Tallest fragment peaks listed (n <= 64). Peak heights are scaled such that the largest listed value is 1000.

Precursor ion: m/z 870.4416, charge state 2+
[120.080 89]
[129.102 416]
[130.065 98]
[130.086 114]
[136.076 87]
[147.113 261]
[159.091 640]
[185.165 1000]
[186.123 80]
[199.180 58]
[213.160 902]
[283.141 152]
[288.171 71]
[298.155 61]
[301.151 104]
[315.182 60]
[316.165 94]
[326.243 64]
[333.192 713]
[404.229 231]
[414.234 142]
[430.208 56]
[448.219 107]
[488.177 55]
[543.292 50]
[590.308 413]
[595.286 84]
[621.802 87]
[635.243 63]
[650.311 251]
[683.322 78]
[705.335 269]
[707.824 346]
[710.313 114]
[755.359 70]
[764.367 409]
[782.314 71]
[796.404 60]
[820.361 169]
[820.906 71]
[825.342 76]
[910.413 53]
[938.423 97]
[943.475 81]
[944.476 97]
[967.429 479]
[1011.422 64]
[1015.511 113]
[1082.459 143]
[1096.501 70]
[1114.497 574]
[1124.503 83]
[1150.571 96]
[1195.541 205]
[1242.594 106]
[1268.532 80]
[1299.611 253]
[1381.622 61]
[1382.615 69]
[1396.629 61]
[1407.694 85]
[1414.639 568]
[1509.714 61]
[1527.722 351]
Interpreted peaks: 147.11 -> y1, 333.19 -> y2, 404.23 -> y3, 590.31 -> y4, 705.34 -> y5, 820.36 -> y6, 967.43 -> y7, 1114.50 -> y8, 1242.59 -> y9, 621.80 -> y9^2, 1299.61 -> y10, 650.31 -> y10^2, 1414.64 -> y11, 707.82 -> y11^2, 1527.72 -> y12, 764.37 -> y12^2, 820.91 -> y13^2, 213.16 -> b2, 326.24 -> b3, 1150.57 -> b10, 1407.69 -> b12, 129.10 -> y1-H2O, 130.09 -> y1-NH3, 315.18 -> y2-H2O, 316.17 -> y2-NH3, 1396.63 -> y11-H2O, 1509.71 -> y12-H2O, 755.36 -> y12-H2O^2, 185.17 -> a2, 186.12 -> internal-GK, 301.15 -> internal-DGK, 414.23 -> internal-LDGK, 448.22 -> internal-DGKF, 488.18 -> internal-DDWA, 120.08 -> F immonium, 159.09 -> W immonium
Likeliest peptide: VILDGKFFDDWAWK (prob. 99%)
Explained intensity: 80%
Cleavages seen: 13 of 13
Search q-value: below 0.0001
Precursor neutral mass: 1738.869 Da
Order not shown by the fragments: none

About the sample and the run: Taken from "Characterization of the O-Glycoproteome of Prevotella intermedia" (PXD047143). The sample comes from Prevotella intermedia ATCC 25611 = DSM 20706. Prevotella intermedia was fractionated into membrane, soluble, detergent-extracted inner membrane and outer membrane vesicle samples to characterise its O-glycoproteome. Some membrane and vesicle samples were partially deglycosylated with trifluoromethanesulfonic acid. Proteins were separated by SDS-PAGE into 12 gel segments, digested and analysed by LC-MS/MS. Conditions of this sample: strain: ATCC 25611. The enzyme used for digestion was trypsin. The data come from Orbitrap Fusion Lumos.